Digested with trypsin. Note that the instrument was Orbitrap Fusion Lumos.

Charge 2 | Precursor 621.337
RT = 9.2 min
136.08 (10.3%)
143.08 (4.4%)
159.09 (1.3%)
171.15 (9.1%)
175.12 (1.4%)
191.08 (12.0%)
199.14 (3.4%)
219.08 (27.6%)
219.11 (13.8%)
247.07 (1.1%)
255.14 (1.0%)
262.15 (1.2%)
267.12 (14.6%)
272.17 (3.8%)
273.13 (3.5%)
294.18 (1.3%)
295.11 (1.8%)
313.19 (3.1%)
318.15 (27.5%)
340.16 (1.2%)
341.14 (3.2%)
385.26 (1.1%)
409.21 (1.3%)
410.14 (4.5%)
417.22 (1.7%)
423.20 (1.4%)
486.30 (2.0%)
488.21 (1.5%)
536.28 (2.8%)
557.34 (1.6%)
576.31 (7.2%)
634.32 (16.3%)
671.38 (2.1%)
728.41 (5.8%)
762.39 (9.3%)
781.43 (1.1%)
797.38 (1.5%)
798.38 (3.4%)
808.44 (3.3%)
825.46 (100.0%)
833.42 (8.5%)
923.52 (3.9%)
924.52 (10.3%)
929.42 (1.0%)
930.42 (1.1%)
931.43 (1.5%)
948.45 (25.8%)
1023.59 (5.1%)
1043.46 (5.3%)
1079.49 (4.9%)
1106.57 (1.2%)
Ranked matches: {"SMVVPGNATIPR": "secure"}
Share of listed intensity explained: 57%
Bond coverage: 10 of 11
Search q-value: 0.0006
Observed mass: 1240.659 Da
Peak labels:
mz,ion
825.46,y8
219.08,b2
318.15,b3
191.08,a2
924.52,y9
171.15,internal VV-CO
728.41,y7
1023.59,y10
272.17,y2
199.14,internal VV
808.44,y8-NH3
671.38,y6
486.30,y4
417.22,b4
557.34,y5
175.12,y1
340.16,internal PGNA
385.26,y3
255.14,y2-NH3